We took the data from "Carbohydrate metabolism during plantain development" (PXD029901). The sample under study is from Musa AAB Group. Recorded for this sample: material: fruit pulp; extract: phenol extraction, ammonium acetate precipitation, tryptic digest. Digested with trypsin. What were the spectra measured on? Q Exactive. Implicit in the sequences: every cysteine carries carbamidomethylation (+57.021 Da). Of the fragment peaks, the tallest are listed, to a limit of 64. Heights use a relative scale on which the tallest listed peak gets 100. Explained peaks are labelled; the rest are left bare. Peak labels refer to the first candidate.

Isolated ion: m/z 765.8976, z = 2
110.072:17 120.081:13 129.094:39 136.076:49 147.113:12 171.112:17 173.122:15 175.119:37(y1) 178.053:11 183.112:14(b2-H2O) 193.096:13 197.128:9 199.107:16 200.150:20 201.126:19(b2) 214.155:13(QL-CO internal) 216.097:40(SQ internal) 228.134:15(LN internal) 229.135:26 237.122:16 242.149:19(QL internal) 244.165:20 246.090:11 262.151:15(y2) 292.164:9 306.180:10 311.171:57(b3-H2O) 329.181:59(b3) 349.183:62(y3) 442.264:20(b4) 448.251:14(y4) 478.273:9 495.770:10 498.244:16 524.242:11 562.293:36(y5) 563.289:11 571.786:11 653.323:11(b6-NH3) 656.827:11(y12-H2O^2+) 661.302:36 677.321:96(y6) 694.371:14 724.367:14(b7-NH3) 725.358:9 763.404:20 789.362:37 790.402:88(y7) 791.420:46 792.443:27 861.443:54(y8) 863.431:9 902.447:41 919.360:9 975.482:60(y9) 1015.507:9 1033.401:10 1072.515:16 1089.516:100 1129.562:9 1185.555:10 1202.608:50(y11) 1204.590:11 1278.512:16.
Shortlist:
1. ISQLNNAIDNVSSR, 0.99
PTMs: none; Formula: C62H107N21O24; Precursor mass error: +0.6 ppm; Bond coverage: 12 of 13; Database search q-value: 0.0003; Precursor neutral mass: 1529.781 Da